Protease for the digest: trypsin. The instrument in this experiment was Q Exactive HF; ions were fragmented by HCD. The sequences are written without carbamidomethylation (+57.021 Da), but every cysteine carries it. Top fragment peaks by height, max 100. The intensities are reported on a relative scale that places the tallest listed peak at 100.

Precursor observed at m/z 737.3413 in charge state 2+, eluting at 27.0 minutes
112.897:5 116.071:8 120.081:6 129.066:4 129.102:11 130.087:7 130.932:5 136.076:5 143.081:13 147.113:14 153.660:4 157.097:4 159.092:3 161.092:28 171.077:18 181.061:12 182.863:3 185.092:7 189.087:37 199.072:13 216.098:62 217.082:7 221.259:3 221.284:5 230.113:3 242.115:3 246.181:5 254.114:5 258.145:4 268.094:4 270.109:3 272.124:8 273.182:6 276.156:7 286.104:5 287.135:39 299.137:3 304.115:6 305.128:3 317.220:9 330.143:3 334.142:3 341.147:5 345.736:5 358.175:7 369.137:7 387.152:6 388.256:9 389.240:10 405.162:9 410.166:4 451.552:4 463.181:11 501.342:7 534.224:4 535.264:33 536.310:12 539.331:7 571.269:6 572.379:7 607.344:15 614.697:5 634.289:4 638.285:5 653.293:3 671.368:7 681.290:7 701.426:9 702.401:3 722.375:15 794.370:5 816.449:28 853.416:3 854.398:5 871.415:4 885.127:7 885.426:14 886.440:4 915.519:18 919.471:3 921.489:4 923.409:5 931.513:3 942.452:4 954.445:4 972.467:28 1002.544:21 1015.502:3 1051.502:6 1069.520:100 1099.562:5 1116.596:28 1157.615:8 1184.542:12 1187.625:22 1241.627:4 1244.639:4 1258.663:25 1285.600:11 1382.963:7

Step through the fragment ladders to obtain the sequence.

Since the precursor at m/z 737.3413 has charge 2+, its neutral mass is 1472.668 Da.

From the C-terminus, the y series, with water plus one proton (19.018) as its origin:
y1 147.113: +128.095 = K
y2 276.156: +129.043 = E
y3 389.240: +113.084 = L/I
y4 536.310: +147.070 = F
y5 607.344: +71.034 = A
y6 722.375: +115.031 = D
y8 972.467: +250.092 = tentatively S + Y, order unknown
y9 1069.520: +97.053 = P
y10 1184.542: +115.022 = D
y11 1285.600: +101.058 = T
From the last y ion up to MH+: 188.08 = tentatively G + M, or S + T, order unknown

We read the b series from the N-terminus, starting from a proton (1.007):
b2 189.087: +188.080 = tentatively G + M, or S + T, order unknown
b4 405.162: +216.075 = tentatively D + T, or E + S, order unknown

Sequence with mass gaps: <gap 188.080>TDP<gap 250.092>DAFLEK. Leu and Ile weigh the same, so both are written L.

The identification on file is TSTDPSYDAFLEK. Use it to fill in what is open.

TS accounts for the 188.080 gap (calc. 188.080).
SY accounts for the 250.092 gap (calc. 250.095).
The peptide's calculated mass is 1472.667 Da.

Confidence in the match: 0.99
Ions assigned:
m/z 147.113: y1
m/z 276.156: y2
m/z 389.240: y3
m/z 536.310: y4
m/z 607.344: y5
m/z 722.375: y6
m/z 972.467: y8
m/z 1069.520: y9
m/z 535.264: y9++
m/z 1184.542: y10
m/z 1285.600: y11
m/z 189.087: b2
m/z 405.162: b4
m/z 129.102: y1-H2O
m/z 130.087: y1-NH3
m/z 258.145: y2-H2O
m/z 1051.502: y9-H2O
m/z 171.077: b2-H2O
m/z 272.124: b3-H2O
m/z 387.152: b4-H2O
m/z 161.092: a2
m/z 157.097: PS-CO internal
m/z 185.092: PS internal
m/z 199.072: TD-H2O internal
m/z 217.082: TD internal
m/z 286.104: STD-H2O internal
m/z 304.115: STD internal
m/z 334.142: DAF internal
m/z 463.181: DPSY internal
m/z 534.224: PSYDA internal
m/z 681.290: PSYDAF internal
m/z 120.081: Imm-F
m/z 136.076: Imm-Y